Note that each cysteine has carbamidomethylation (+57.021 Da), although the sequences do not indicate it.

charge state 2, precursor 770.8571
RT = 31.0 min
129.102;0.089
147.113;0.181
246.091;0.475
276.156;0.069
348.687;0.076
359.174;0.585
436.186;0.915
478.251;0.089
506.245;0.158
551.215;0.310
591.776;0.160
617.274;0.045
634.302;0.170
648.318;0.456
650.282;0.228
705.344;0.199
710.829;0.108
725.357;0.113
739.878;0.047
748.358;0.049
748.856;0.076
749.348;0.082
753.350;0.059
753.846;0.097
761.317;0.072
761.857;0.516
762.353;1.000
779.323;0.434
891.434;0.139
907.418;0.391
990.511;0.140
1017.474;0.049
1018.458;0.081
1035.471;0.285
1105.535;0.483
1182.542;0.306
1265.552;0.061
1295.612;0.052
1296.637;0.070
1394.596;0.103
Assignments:
- 147.113: y1 +K
- 276.156: y2 +E
- 436.186: y3 +C
- 551.215: y4 +D
- 650.282: y5 +V
- 779.323: y6 +E
- 907.418: y7 +K
- 1035.471: y8 +Q
- 1182.542: y9 +F
- 591.776: y9(2+)
- 1295.612: y10 +L
- 648.318: y10(2+)
- 705.344: y11(2+) +N
- 246.091: b2 +MN
- 359.174: b3 +L
- 506.245: b4 +F
- 634.302: b5 +Q
- 891.434: b7 +KE
- 990.511: b8 +V
- 1105.535: b9 +D
- 1265.552: b10 +C
- 1394.596: b11 +E
- 129.102: y1-H2O
- 761.317: y6-H2O
- 1017.474: y8-H2O
- 1018.458: y8-NH3
- 617.274: b5-NH3
- 478.251: a4
- 761.857: precursor-H2O(2+)
- 762.353: precursor-NH3(2+)
Peptide call: MNLFQKEVDCEK, 0.99
Formula: C65H105N17O22S2 | Precursor mass error: -4.2 ppm | Share of listed intensity explained: 91% | Backbone bonds with an ion: 11 of 11 | Precursor neutral mass: 1539.700 Da | Order taken from the database: none

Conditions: Acquired with HCD fragmentation. Origin: chemical peptide synthesis.